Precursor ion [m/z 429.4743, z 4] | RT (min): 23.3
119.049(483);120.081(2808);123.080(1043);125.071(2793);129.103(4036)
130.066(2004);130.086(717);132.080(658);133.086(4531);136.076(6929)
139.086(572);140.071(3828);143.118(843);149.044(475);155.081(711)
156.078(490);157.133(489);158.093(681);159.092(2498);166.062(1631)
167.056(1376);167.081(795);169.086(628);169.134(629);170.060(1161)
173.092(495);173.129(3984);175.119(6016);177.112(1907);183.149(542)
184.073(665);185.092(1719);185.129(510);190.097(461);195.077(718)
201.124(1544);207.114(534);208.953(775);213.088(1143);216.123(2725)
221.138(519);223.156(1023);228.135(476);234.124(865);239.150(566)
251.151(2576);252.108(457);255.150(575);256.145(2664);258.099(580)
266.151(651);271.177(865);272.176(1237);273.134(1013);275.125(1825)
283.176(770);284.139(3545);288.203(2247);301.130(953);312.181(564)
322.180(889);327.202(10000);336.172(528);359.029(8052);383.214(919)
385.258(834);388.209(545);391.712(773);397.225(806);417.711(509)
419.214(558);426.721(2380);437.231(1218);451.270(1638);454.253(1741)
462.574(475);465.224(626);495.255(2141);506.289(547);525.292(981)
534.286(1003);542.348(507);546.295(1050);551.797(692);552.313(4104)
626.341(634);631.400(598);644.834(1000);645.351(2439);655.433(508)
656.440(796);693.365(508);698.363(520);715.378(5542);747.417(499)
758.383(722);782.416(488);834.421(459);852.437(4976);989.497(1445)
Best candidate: ETVPWIHHYTYLR (0.99)
Formula: C82H115N21O20
Calculated mass: 1713.8627 Da
Precursor error: +3.1 ppm
Matched intensity: 32%
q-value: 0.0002
Source protein: Uncharacterized protein (NITMOv2_1004, A0A0K2G8Z6)
Location: 400-412
Neutral mass: 1713.868 Da
Residues the ladder does not order: E1-V3
Assignments:
mz,ion
136.076,immonium Y
158.093,y1-17
159.092,immonium W
175.119,y1
213.088,b2-18
271.177,y2-17
288.203,y2
388.209,IHH internal
397.225,PWI internal
417.711,y6-18^2
426.721,y6^2
437.231,WIH internal
451.270,y3
462.574,y10^3
495.255,y7^2
534.286,PWIH internal
551.797,y8^2
552.313,y4
644.834,y9^2
693.365,y10^2
698.363,y5-17
715.378,y5
834.421,y6-18
852.437,y6
989.497,y7
Likely interfering peptide: TPDRLFEYATAAAHR, charge 4, m/z 430.47; its peaks: y3 383.214, y4 454.253, y5 525.292, y6 626.341

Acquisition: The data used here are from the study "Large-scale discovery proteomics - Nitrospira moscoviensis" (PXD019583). In terms of species, the sample is from Nitrospira moscoviensis. The sample: strain: M-1; genome: NZ_CP011801.1; material: cells; medium: NOB mineral salts medium with nitrite; setting: membrane bioreactor, steady state; extract: membrane protein fraction (DDM solubilised). enzyme=trypsin. Tandem mass spectra were obtained on Q Exactive.